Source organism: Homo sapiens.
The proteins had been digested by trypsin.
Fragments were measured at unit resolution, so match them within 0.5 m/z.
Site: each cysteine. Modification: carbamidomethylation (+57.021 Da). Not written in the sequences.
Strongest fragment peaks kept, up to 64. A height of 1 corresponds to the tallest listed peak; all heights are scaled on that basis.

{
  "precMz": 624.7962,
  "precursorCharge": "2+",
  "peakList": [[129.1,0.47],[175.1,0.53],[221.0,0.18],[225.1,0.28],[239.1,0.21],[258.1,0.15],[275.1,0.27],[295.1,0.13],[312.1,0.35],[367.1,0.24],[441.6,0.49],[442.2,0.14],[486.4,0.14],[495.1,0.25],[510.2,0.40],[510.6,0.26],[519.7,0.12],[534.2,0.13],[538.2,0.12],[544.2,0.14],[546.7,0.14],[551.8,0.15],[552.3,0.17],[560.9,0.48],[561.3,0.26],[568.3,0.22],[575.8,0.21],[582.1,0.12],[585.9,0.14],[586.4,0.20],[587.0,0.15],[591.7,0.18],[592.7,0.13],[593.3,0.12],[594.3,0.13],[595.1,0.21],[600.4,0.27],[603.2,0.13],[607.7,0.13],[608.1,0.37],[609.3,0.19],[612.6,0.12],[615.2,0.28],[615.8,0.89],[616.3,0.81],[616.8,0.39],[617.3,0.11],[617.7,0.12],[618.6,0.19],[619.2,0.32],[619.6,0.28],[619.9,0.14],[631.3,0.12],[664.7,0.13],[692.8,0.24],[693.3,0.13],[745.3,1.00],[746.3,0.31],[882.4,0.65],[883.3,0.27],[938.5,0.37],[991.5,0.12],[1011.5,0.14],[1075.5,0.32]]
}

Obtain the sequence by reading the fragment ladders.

Charge 2+ and m/z 624.7962 put the neutral mass of the precursor at 1247.578 Da.

Take water plus a proton (19.018) as the start and read the y series from the C-terminus:
y1 175.1: +156.1 = R
y3 495.1: +320.0 = a gap consistent with C(+57.02) + C(+57.02)
y4 608.1: +113.0 = L/I
y5 745.3: +137.2 = H
y6 882.4: +137.1 = H
Remainder from the last y ion to MH+: 366.2 = a gap that this step does not resolve

These singly charged ions give only part of the sequence: [366.2]HHL[320.0]R. Read L as L or I.

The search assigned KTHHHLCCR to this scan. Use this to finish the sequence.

The gap of 366.2 is KTH, calculated 366.202.
The gap of 320.0 is C[+57.0215]C[+57.0215], calculated 320.061.
Whole peptide: calculated 1247.576 Da, measured 1247.578.

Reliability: 0.99
What each peak is: 745.3: y5, 615.8: precursor-18^2, 882.4: y6, 175.1: y1, 441.6: y6^2, 560.9: y8^2, 510.2: y7^2, 608.1: y4, 746.3: y5 isotope, 883.3: y6 isotope, 495.1: y3, 367.1: b3